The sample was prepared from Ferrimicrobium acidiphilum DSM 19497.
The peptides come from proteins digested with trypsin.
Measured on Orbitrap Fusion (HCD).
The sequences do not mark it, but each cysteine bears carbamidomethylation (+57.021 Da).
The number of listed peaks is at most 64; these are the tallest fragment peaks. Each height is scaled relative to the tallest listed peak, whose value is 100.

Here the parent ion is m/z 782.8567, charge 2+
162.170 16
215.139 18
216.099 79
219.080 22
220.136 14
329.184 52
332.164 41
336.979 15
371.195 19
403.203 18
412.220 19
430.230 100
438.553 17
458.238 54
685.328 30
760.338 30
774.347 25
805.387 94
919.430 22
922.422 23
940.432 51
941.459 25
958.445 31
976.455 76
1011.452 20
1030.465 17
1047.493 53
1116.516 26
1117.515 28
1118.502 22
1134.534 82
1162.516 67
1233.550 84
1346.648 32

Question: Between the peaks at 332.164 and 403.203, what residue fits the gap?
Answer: A difference of 71.039 is observed; it matches alanine (A), residue mass 71.037.

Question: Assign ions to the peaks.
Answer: {"y4": 458.238, "y7": 805.387, "y8": 919.430, "y9": 976.455, "y10": 1047.493, "y11": 1162.516, "y12": 1233.550, "y13": 1346.648, "b2": 219.080, "b3": 332.164, "b4": 403.203, "b8": 760.338, "y9-18": 958.445, "y10-17": 1030.465, "prec-17^2+": 774.347, "internal ALAD": 371.195}

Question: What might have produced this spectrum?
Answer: M(ox)ALADAGNPSYPADR (confident)